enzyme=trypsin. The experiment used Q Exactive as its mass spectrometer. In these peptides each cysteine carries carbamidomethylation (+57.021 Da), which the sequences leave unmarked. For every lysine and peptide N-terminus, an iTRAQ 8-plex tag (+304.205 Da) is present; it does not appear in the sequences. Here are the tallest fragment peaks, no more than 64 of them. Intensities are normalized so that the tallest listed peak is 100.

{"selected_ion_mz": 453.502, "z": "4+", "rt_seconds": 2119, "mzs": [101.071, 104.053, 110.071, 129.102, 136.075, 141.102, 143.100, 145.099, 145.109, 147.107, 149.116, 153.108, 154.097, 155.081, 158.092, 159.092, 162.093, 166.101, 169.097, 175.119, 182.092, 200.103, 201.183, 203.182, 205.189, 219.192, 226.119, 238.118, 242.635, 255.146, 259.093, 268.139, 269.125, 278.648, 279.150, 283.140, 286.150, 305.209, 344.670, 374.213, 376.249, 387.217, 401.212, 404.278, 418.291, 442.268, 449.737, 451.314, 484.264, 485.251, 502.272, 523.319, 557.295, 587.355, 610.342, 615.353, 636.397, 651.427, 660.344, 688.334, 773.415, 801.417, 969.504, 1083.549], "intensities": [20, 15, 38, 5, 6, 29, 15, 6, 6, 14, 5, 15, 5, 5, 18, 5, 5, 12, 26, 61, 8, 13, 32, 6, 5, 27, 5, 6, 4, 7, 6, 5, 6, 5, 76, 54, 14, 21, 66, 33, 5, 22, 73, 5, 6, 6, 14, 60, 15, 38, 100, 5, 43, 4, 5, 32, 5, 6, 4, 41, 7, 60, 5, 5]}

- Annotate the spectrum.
  175.12	y1
374.21	y3
502.27	y4
615.35	y5
442.27	b1
557.30	b2
279.15	b2(2+)
688.33	b3
344.67	b3(2+)
801.42	b4
401.21	b4(2+)
449.74	b5(2+)
969.50	b6
1083.55	b7
158.09	y1-17
286.15	y2-17
660.34	a3
141.10	internal PA-28
169.10	internal PA
200.10	internal QA
283.14	internal PAN
101.07	Q immonium
104.05	M immonium
110.07	H immonium
305.21	tag ion

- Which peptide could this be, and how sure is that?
  HDMLPANLLQAQR
Est. probability: 0.99

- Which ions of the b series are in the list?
  b1, b2, b3, b4, b5, b6 and b7.

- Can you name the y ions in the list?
  y1, y3, y4 and y5.

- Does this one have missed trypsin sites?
  The peptide contains none.

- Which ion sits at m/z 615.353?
  m/z 615.353 represents y5, namely the last 5 residues (LQAQR), charge 1+.